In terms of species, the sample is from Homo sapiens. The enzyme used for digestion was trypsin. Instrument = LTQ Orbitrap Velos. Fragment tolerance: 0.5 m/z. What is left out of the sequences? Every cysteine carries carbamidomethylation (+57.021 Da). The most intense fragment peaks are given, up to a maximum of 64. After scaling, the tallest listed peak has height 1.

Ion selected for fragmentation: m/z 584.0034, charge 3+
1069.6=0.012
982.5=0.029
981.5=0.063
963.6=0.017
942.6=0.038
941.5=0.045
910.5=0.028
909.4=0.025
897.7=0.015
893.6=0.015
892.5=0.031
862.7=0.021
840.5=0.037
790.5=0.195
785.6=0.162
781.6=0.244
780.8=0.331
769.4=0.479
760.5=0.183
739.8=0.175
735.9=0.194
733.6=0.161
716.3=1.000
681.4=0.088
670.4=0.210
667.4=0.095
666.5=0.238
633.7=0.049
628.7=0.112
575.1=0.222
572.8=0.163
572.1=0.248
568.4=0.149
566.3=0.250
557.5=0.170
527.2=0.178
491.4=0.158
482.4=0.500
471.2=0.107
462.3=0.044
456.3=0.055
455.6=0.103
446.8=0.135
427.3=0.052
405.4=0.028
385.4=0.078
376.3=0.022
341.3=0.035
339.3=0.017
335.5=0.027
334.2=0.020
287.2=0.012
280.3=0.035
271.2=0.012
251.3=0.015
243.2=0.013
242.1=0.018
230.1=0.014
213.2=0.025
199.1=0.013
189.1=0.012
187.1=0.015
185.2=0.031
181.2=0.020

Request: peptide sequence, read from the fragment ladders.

In neutral form, the 3+ precursor at m/z 584.0034 has a mass of 1748.988 Da.

With water plus a proton (19.018) as the starting point, the y ladder from the C-terminus reads:
y 181.2: +162.2 = an unresolved gap
y 280.3: +99.1 = V
y 427.3: +147.0 = F
y 670.4: +243.1 = tentatively D + K/Q, or E + N, or G + W, or R + S, order unknown
y 769.4: +99.0 = V
y 840.5: +71.1 = A
y 941.5: +101.0 = T
y 1069.6: +128.1 = K/Q
Remaining mass between the last y ion and MH+: 680.4 = an unresolved gap

With a proton (1.007) as the starting point, the b ladder from the N-terminus reads:
b2 213.2: +212.2 = tentatively D + P, or L/I + V, order unknown
b3 341.3: +128.1 = K/Q
b5 568.4: +227.1 = tentatively A + R, or K/Q + V, or L/I + N, order unknown
b6 681.4: +113.0 = L/I
b8 910.5: +229.1 = tentatively D + N, or K/Q + T, order unknown
b9 981.5: +71.0 = A

Sequence with mass gaps: [gap 212.2](K/Q)[gap 227.1]L(K/Q)TAV[gap 243.1]FV[gap 162.2]. Mass does not tell L from I, so L stands for either.

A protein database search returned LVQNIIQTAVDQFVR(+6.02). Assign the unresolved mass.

Gap 212.2 -> LV (212.152)
Gap 227.1 -> NI (227.127)
Gap 243.1 -> DQ (243.086)
Gap 162.2 -> R(+6.02) (162.121)
The peptide's calculated mass is 1748.988 Da.

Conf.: 99%
Labelled peaks:
181.2: y1
185.2: a2
213.2: b2
280.3: y2
341.3: b3
385.4: y6 2+
405.4: b7 2+
427.3: y3
446.8: b8-H2O 2+
462.3: y8-H2O 2+
471.2: y8 2+
482.4: b9-H2O 2+
491.4: b9 2+
568.4: b5
670.4: y5
681.4: b6
735.9: b13 2+
760.5: y13-H2O 2+
769.4: y6
785.6: b14 2+
840.5: y7
892.5: b8-H2O
893.6: b8-H2O 13C
910.5: b8
941.5: y8
981.5: b9
982.5: b9 13C
1069.6: y9